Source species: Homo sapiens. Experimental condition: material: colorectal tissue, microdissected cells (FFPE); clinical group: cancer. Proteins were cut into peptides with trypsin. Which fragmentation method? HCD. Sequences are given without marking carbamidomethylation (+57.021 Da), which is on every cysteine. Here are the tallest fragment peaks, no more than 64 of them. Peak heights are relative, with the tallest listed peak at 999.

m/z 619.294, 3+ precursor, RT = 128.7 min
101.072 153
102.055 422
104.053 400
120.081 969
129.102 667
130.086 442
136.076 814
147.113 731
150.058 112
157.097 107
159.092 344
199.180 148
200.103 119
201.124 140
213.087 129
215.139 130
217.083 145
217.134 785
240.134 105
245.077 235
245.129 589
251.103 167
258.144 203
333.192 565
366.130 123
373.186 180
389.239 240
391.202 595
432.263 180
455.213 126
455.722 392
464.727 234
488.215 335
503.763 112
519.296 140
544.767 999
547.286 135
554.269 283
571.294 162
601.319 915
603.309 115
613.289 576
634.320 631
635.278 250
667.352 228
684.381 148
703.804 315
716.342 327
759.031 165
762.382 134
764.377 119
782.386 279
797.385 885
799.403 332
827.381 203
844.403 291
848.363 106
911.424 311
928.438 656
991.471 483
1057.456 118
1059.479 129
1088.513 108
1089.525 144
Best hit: QTRQGLDEMYSDVWK (99%)
Modified residues: none
Matched intensity: 59%
Protein: RUN and FYVE domain-containing protein 1 (RUFY1, Q96T51)
Taxon: Homo sapiens
Measured neutral mass: 1854.860 Da
Order not fixed by the main ion series: Q1-G5
Peak annotations: y1 147.113, y2 333.192, y3 432.263, y4 547.286, y5 634.320, y6 797.385, y8 1057.456, b5 571.294, b6 684.381, b7 799.403, b8 928.438, b8^2+ 464.727, b9 1059.479, y1-H2O 129.102, y1-NH3 130.086, b2-NH3 213.087, b5-NH3 554.269, b6-NH3 667.352, b7-NH3 782.386, b7-H2O^2+ 391.202, b8-NH3 911.424, b8-H2O^2+ 455.722, b12-H2O^2+ 703.804, a1 101.072, precursor-H2O^3+ 613.289, int(DE-CO) 217.083, int(DE) 245.077, int(YS) 251.103, int(YSD) 366.130, int(SDVW) 488.215, imm E 102.055, imm M 104.053, imm Y 136.076, imm W 159.092